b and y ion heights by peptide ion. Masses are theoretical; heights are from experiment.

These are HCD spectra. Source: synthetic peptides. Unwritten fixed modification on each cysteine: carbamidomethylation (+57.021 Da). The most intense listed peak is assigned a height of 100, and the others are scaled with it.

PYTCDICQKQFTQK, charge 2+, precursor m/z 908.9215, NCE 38
261.12: 100 [b2], 637.23: 56 [b5], 376.22: 41 [y3], 523.29: 40 [y4], 362.17: 38 [b3], 147.11: 31 [y1],
1067.53: 28 [y8], 779.44: 28 [y6], 651.35: 24 [y5], 1295.64: 21 [y10], 275.17: 18 [y2], 1180.61: 14 [y9],
907.50: 14 [y7], 750.31: 13 [b6]

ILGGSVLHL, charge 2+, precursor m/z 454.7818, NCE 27
682.39: 100 [y7], 795.47: 27 [y8], 227.18: 22 [b2], 269.16: 16 [y2], 398.24: 5 [y8 2+], 625.37: 5 [y6],
382.24: 5 [y3], 132.10: 3 [y1], 777.46: 2 [b8], 568.35: 2 [y5], 284.20: 2 [b3], 481.31: 1 [y4],
389.23: 1 [b8 2+]

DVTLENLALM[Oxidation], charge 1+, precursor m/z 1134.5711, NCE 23
856.44: 100 [b8], 785.40: 94 [b7], 969.53: 63 [b9], 577.30: 25 [y5], 672.32: 18 [b6], 706.34: 14 [y6],
463.26: 14 [y4], 920.48: 9 [y8], 558.28: 9 [b5], 819.43: 9 [y7], 279.14: 7 [y2], 350.17: 5 [y3],
429.23: 3 [b4], 316.15: 2 [b3], 166.05: 2 [y1]

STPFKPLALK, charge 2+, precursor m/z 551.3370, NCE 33
457.30: 100 [y8 2+], 541.37: 44 [y5], 913.59: 43 [y8], 669.47: 24 [y6], 816.53: 24 [y7], 147.11: 20 [y1],
189.09: 13 [b2], 260.20: 6 [y2], 507.82: 6 [y9 2+], 331.23: 3 [y3], 408.77: 2 [y7 2+], 842.48: 2 [b8],
335.24: 2 [y6 2+]

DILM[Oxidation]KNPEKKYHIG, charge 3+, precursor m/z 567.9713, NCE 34
737.40: 100 [y12 2+], 229.12: 90 [b2], 680.86: 66 [y11 2+], 607.33: 54 [b10 2+], 607.34: 54 [y10 2+], 971.53: 45 [y8],
326.18: 38 [y3], 189.12: 37 [y2], 486.27: 36 [y8 2+], 543.29: 34 [b9 2+], 543.29: 34 [y9 2+], 617.33: 28 [b5],
617.34: 28 [y5], 745.44: 26 [y6], 489.24: 23 [b4], 489.25: 23 [y4], 757.40: 22 [b12 2+], 342.20: 19 [b3],
731.38: 19 [b6], 1085.57: 16 [b9], 1085.57: 16 [y9], 373.22: 11 [y6 2+], 874.48: 6 [y7], 688.87: 4 [b11 2+],
1213.66: 4 [b10], 1213.67: 4 [y10]